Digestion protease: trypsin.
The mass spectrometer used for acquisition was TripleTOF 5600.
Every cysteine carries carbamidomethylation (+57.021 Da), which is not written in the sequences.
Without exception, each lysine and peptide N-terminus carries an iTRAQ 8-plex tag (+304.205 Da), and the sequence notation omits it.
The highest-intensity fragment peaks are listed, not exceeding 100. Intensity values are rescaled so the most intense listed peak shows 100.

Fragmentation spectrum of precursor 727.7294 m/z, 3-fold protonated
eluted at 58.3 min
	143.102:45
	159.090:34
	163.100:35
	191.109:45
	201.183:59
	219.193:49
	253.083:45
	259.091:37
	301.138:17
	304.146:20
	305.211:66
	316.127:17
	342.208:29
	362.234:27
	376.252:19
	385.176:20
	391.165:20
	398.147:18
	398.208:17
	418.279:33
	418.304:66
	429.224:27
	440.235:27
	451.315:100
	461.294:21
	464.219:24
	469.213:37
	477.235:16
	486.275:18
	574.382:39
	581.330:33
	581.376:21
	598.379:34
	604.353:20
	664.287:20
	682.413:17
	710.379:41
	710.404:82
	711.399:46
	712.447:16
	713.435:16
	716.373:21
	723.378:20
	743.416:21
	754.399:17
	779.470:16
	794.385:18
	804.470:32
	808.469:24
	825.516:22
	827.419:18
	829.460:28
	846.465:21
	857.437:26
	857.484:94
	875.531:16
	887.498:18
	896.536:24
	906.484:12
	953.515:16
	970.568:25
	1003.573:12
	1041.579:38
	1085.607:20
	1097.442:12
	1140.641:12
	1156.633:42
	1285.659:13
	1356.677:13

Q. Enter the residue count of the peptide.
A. The peptide has 13 residues.

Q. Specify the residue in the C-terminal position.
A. Lysine [K].

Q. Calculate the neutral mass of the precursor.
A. Neutral mass = 3 × (m/z − 1.00728) = 2180.166 Da.

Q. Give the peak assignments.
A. 451.32: y1, 857.48: b4, 710.40: b3, 418.30: b1, 305.21: whole tag, 1156.63: b7, 1041.58: b6, 598.38: y2, 970.57: b5, 896.54: y5, 825.52: y4, 682.41: a3, 1285.66: b8, 1356.68: b9, 1140.64: y7

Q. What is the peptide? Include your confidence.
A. IYEFLADEALNFK (99%)

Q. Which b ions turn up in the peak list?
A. b1, b3, b4, b5, b6, b7, b8 and b9.

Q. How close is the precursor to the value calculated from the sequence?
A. The calculated m/z comes out at 727.7399, for an error of -14.4 ppm.

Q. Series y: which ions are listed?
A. y1, y2, y4, y5 and y7.

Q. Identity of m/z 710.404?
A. Ion b3 is the peak at m/z 710.404: the first 3 residues (IYE), charge 1+.